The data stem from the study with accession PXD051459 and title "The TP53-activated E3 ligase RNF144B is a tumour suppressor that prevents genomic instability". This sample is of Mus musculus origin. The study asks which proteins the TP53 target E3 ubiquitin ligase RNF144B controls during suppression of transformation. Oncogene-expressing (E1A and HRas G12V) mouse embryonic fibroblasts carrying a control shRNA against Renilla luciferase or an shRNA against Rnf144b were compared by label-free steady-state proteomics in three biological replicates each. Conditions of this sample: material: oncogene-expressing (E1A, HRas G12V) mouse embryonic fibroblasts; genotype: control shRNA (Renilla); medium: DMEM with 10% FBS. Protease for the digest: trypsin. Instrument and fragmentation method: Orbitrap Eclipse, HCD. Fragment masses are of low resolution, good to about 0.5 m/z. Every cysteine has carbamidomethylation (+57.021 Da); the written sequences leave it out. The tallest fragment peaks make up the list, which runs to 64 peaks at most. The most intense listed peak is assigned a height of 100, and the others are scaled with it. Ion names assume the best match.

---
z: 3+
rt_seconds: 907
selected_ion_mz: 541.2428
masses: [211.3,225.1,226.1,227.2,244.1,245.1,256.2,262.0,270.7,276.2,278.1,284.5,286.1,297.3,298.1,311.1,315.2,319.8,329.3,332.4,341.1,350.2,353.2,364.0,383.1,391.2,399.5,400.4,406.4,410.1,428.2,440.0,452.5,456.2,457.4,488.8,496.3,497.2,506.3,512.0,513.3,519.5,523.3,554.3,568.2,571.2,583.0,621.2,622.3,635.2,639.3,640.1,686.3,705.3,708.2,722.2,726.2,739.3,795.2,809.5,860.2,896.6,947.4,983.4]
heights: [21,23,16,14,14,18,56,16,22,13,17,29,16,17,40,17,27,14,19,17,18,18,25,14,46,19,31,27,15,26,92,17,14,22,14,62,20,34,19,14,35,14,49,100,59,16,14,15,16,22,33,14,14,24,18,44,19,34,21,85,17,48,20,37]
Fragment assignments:
y2	278.1
y3	391.2
y4	506.3
y5	635.2
y6	722.2
y7	809.5
y8	896.6
y9	983.4
b2	225.1
b5	497.2
b6	568.2
b7	639.3
b8	726.2
b8²⁺	364.0
y6-NH3	705.3
b7-NH3	622.3
Potential peptides:
1. SHSQGAASSSSEDLMK 0.99
Modified residues: none | Share of listed intensity explained: 29% | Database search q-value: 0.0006 | Neutral mass: 1620.707 Da | Cleavage: one end was not made by the enzyme